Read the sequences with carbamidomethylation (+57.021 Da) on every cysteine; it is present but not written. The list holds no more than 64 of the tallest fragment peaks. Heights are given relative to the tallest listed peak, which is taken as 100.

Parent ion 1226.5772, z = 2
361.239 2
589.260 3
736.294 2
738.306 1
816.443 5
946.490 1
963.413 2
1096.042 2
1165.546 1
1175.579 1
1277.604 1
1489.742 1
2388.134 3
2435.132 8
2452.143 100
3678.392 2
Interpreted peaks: {"y3": 361.239, "y7": 816.443, "y10": 1175.579, "y13": 1489.742, "b5": 589.260, "b6": 736.294, "b9": 963.413, "b12": 1277.604, "precursor": 2452.143}
Proposed peptide: DM(+15.99)QVVM(+15.99)GGLSLNTEEPTEQTIK
Chance of being right: 0.90
Modified residues: oxidation on M2 and oxidation on M6; Molecular formula: C101H170N26O40S2; Matched intensity: 87%; Cleavages seen: 6 of 21; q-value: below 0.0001; From protein: trypsin (habp2, A0A8D0D7H9); Location: 439-460; Neutral mass: 2451.140 Da

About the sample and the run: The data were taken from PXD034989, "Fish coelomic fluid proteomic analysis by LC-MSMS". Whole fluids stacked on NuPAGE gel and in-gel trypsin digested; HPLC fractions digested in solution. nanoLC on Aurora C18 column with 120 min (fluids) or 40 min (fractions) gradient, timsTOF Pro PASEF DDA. Digestion of the proteins employed trypsin. Acquisition was done on timsTOF Pro.